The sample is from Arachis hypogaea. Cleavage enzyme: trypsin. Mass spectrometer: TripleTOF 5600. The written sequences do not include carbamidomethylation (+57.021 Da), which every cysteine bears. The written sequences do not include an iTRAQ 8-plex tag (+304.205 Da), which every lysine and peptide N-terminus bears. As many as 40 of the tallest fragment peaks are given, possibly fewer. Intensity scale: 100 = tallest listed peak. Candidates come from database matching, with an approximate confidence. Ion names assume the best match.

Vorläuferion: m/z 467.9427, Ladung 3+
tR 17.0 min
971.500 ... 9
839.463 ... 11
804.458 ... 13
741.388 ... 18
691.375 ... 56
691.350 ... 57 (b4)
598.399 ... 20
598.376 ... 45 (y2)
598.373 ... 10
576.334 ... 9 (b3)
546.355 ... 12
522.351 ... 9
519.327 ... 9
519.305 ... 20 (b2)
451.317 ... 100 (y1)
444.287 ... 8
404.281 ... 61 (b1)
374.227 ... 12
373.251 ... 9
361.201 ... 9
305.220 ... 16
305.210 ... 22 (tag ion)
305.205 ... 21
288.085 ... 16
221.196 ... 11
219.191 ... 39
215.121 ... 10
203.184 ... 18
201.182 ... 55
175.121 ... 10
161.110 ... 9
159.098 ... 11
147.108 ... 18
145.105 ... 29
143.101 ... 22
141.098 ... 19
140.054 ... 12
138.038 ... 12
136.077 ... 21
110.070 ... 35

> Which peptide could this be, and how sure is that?
1. VN(+0.98)GDIFK (secure, 99%)

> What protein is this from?
Dolichyl-diphosphooligosaccharide--protein glycosyltransferase subunit 2 (Ahy_A06g027778, A0A445CPR3), residues 112 to 118; number of other genes with the same peptide: 1.

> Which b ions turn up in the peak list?
b1, b2, b3 and b4.

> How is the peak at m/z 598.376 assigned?
m/z 598.376 is due to y2, that is, the last 2 residues (FK), charge 1+.